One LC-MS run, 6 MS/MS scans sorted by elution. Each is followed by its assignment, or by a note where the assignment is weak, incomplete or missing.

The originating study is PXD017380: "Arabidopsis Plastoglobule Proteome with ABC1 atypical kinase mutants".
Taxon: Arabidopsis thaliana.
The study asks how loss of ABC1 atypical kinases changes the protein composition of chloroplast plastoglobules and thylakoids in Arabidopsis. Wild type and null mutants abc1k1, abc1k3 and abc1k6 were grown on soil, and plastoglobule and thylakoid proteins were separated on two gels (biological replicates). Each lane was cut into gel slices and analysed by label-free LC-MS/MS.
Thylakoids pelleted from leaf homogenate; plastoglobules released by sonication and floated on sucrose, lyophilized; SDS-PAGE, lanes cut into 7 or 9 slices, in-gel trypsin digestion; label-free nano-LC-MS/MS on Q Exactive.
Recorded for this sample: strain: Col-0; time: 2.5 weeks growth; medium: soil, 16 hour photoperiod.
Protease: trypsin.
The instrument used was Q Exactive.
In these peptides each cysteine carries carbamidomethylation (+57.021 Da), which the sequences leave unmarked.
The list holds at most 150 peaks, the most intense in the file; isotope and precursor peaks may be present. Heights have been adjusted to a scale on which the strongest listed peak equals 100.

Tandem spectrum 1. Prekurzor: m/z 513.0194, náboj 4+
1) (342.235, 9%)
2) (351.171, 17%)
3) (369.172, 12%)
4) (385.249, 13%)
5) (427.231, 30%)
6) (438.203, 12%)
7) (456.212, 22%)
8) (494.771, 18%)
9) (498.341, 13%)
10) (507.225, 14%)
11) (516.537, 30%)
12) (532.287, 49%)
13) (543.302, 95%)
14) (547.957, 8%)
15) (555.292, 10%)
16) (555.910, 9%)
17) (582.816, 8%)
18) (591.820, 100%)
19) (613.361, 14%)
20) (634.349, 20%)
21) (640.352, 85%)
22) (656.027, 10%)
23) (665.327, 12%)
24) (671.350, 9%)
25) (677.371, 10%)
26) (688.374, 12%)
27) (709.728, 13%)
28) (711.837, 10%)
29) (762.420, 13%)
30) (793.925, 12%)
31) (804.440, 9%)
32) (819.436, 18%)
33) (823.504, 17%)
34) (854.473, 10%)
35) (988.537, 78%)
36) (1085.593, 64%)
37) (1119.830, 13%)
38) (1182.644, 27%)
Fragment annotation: y11++ (591.820); y10++ (543.302); y12++ (640.352); y9+ (988.537); y10+ (1085.593); y12+++ (427.231); y11+ (1182.644); int. PPSSS (456.212); y16++ (819.436); y9++ (494.771); b7-H2O+ (665.327); y7+ (804.440); y11-H2O++ (582.816)
Candidates, best first: {"NISPPSSSPPPPSAEEVTKK": "highly likely, 90%"}

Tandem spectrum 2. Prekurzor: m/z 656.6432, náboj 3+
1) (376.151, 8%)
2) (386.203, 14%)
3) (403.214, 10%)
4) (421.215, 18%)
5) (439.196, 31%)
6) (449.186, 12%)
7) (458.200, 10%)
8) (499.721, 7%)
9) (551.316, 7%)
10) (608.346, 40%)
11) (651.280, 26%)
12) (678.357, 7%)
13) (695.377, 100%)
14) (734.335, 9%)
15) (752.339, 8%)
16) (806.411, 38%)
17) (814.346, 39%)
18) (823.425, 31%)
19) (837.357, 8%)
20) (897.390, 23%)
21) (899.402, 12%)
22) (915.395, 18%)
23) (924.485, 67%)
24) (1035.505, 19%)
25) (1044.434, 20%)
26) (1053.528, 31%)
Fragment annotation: y6+ (695.377); y8+ (924.485); y5+ (608.346); b6+ (814.346); y7-NH3+ (806.411); y7+ (823.425); y9+ (1053.528); b3+ (439.196); b5+ (651.280); b7-H2O+ (897.390); b8+ (1044.434); y9-H2O+ (1035.505); b7+ (915.395); y3-NH3+ (421.215); int. QSGL (386.203); b7-H2O++ (449.186); b7++ (458.200); y7-H2O++ (403.214); int. YPD (376.151); y4+ (551.316); y6-NH3+ (678.357)
Candidates, best first: {"M(ox)KYPDYTETQSGLQYK": "almost certain, 99%"}

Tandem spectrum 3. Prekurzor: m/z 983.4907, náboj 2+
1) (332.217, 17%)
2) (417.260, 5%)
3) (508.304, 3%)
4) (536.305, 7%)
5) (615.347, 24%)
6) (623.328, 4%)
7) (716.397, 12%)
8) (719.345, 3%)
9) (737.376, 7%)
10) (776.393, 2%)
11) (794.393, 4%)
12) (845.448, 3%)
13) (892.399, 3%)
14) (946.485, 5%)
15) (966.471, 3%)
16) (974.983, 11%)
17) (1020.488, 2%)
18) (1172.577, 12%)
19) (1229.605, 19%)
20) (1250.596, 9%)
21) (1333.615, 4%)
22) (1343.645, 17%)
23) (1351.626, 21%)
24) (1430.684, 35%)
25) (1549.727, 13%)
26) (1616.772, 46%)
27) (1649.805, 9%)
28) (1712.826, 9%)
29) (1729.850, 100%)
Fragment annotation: y16+ (1729.850); y15+ (1616.772); y14+ (1430.684); y6+ (615.347); b12+ (1351.626); y12+ (1229.605); y13+ (1343.645); b14+ (1549.727); y7+ (716.397); y11+ (1172.577); precursor-NH3++ (974.983); y16-NH3+ (1712.826); b11+ (1250.596); b4+ (536.305); b6+ (737.376); y9+ (946.485); b12-H2O+ (1333.615); b5+ (623.328); b7+ (794.393); y8+ (845.448); a4+ (508.304); b9+ (1020.488); b7-H2O+ (776.393)
Candidates, best first: {"HVLWSNGPETETPTVGNK": "almost certain, 99%"}

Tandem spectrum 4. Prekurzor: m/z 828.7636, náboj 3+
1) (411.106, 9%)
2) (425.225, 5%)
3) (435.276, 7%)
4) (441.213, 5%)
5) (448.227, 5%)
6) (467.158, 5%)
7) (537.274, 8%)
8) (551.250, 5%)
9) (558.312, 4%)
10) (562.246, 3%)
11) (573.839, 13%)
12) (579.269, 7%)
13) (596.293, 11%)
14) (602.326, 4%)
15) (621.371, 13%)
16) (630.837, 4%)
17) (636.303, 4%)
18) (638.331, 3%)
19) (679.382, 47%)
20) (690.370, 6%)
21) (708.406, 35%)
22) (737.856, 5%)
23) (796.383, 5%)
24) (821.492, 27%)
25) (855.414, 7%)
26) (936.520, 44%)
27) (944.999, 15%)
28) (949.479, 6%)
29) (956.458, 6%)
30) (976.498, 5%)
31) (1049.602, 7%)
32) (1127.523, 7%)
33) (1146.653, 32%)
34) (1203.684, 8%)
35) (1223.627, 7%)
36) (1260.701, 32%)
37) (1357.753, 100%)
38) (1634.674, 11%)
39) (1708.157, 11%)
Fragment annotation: y13+ (1357.753); y13++ (679.382); y8+ (936.520); y6+ (708.406); y12+ (1260.701); y10+ (1146.653); y7+ (821.492); y18++ (944.999); y10++ (573.839); y5+ (621.371); b6+ (596.293); y11+ (1203.684); b11+ (1127.523); b6-NH3+ (579.269); y9+ (1049.602); y3+ (435.276); b5-NH3+ (448.227); int. PPVM (425.225)
Candidates, best first: {"GNPPVMPSVM(ox)TPGGPLDLSSVLFR": "highly likely, 90%"}

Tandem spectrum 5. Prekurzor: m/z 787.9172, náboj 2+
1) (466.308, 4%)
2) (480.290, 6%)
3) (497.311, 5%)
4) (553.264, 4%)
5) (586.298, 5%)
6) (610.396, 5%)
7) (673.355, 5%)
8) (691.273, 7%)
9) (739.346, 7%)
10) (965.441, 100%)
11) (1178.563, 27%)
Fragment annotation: y8+ (965.441); y10+ (1178.563); int. PEWYD (691.273); y6+ (739.346); b6+ (610.396); y5+ (553.264)
Candidates, best first: {"IGIINVPEWYDAGK": "highly likely, 90%"}

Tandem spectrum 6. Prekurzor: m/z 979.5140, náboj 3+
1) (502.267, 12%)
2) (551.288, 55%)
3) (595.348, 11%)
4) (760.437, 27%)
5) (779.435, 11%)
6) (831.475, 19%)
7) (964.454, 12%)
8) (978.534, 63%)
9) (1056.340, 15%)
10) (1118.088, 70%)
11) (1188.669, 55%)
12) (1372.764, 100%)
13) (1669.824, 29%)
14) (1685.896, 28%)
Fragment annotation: y14+ (1372.764); y22++ (1118.088); int. PPQLD (551.288); y12+ (1188.669); y8+ (760.437); y9+ (831.475); int. PVGFT (502.267)
Candidates, best first: {"EAPVGFTPPQLDPNTPSPIFAGSTGGLLR": "about even, 60%"}